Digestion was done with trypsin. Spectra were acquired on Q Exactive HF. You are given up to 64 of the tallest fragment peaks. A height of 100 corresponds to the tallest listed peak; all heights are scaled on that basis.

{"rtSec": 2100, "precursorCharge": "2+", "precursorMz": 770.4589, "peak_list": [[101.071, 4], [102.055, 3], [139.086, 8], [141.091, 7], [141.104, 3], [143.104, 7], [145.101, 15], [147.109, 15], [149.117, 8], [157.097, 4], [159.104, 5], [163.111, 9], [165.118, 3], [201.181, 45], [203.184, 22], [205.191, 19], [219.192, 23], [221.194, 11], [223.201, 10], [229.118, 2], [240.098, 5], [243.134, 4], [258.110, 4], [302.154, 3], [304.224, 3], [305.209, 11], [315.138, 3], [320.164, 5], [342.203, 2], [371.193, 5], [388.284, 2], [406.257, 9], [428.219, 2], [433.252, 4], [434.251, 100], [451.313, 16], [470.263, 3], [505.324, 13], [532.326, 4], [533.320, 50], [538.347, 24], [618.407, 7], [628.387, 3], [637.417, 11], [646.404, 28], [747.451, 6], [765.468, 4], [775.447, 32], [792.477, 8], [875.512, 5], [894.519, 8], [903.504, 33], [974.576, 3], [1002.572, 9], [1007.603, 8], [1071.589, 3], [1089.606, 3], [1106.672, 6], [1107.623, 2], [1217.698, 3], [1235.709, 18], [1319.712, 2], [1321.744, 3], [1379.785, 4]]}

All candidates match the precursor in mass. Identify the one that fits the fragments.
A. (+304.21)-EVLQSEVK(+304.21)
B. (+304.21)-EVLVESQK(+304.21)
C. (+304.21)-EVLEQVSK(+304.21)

It's C: (+304.21)-EVLEQVSK(+304.21). Compare the matched b and y ions: 8 for A, 8 for B and 14 for C.

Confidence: near certain
Peaks accounted for:
y(1)	451.313
y(2)	538.347
y(3)	637.417
y(4)	765.468
y(5)	894.519
y(6)	1007.603
y(7)	1106.672
b(1)	434.251
b(2)	533.320
b(3)	646.404
b(4)	775.447
b(5)	903.504
b(6)	1002.572
b(7)	1089.606
b(3)-18	628.387
b(7)-18	1071.589
a(1)	406.257
a(2)	505.324
a(3)	618.407
a(4)	747.451
a(5)	875.512
a(6)	974.576
internal EQ-18	240.098
internal LE	243.134
internal EQ	258.110
internal VLE	342.203
internal LEQ	371.193
immonium Q	101.071
immonium E	102.055
tag ion	305.209